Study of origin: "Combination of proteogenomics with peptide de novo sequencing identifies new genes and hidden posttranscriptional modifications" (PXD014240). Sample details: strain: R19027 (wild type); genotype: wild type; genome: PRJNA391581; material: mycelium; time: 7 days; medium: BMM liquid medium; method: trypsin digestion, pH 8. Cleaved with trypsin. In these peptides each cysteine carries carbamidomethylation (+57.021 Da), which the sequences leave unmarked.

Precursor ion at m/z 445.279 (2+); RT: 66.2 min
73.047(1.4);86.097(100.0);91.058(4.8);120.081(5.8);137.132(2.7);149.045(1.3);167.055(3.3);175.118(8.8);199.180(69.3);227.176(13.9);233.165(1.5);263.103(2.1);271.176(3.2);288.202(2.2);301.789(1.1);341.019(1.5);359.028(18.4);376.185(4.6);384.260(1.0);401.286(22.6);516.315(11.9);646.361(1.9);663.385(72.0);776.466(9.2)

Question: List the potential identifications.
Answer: IIFDIIR [highly likely, 95%]

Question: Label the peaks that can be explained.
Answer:
* 86.097 = imm(L/I)
* 663.385 = y5
* 199.180 = a2
* 401.286 = y3
* 227.176 = b2
* 516.315 = y4
* 776.466 = y6
* 175.118 = y1
* 120.081 = imm(F)
* 376.185 = internal IFD
* 271.176 = y2-17
* 288.202 = y2
* 263.103 = internal FD
* 646.361 = y5-17
* 384.260 = y3-17

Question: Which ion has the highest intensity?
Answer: The signal at m/z 86.097 corresponds to imm(L/I), namely the immonium ion of leucine or isoleucine.